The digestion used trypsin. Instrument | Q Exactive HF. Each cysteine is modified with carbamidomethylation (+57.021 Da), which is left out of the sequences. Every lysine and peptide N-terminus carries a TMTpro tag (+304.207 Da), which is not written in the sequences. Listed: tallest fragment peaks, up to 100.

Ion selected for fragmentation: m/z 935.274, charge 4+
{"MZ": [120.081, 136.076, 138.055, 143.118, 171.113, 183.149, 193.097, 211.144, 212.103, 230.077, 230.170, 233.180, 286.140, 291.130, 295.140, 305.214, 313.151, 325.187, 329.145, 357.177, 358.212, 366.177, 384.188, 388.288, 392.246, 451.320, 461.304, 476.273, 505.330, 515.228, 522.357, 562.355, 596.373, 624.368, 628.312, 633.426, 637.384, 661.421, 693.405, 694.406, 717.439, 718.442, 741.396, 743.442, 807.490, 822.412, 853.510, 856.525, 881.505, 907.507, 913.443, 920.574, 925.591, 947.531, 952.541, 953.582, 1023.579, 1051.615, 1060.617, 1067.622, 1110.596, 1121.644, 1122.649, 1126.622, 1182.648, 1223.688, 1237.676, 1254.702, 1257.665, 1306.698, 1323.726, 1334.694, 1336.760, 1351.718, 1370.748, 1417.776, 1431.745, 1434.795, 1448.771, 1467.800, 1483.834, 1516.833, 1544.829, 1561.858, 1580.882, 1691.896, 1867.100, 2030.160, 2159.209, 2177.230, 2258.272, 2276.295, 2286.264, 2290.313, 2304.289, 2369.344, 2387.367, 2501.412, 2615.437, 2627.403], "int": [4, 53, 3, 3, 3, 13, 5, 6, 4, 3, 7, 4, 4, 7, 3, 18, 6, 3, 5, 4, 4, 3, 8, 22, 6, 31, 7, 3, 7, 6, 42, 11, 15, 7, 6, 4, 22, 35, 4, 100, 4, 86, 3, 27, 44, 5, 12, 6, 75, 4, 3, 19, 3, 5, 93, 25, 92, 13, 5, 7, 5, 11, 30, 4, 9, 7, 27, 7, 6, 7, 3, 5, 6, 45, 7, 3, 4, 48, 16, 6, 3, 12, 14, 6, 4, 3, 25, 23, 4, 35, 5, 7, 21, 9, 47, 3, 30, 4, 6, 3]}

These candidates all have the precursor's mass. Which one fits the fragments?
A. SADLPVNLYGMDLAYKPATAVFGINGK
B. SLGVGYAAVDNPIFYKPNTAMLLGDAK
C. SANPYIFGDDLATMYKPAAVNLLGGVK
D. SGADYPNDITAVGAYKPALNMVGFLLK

The answer is SLGVGYAAVDNPIFYKPNTAMLLGDAK, option B.

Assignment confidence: high
Peak assignments: 451.320 is y1 +K, 522.357 is y2 +A, 637.384 is y3 +D, 694.406 is y4 +G, 807.490 is y5 +L, 920.574 is y6 +L, 1051.615 is y7 +M, 1223.688 is y9 +TA, 1434.795 is y11 +PN, 1867.100 is y12 +K, 2030.160 is y13 +Y, 2177.230 is y14 +F, 2290.313 is y15 +I, 2387.367 is y16 +P, 2501.412 is y17 +N, 392.246 is b1 +S, 505.330 is b2 +L, 562.355 is b3 +G, 661.421 is b4 +V, 718.442 is b5 +G, 881.505 is b6 +Y, 952.541 is b7 +A, 1023.579 is b8 +A, 1122.649 is b9 +V, 1237.676 is b10 +D, 1351.718 is b11 +N, 1448.771 is b12 +P, 1561.858 is b13 +I, 2304.289 is b16 +FYK, 1417.776 is y11-17, 2159.209 is y14-18, 2369.344 is y16-18, 1334.694 is b11-17, 1431.745 is b12-17, 1544.829 is b13-17, 1691.896 is b14-17, 2286.264 is b16-18, 633.426 is a4, 853.510 is a6, 1323.726 is a11, 2276.295 is a16, 143.118 is internal LG-28, 171.113 is internal LG, 183.149 is internal PI-28, 211.144 is internal PI, 212.103 is internal NP, 230.077 is internal DN, 286.140 is internal AVD, 295.140 is internal PNT-18, 313.151 is internal PNT, 325.187 is internal NPI, 329.145 is internal VDN, 357.177 is internal AAVD, 358.212 is internal PIF, 384.188 is internal PNTA, 515.228 is internal PNTAM, 596.373 is internal YK, 628.312 is internal PNTAML, 743.442 is internal FYK, 856.525 is internal IFYK, 953.582 is internal PIFYK, 120.081 is imm(F), 136.076 is imm(Y), 305.214 is tag ion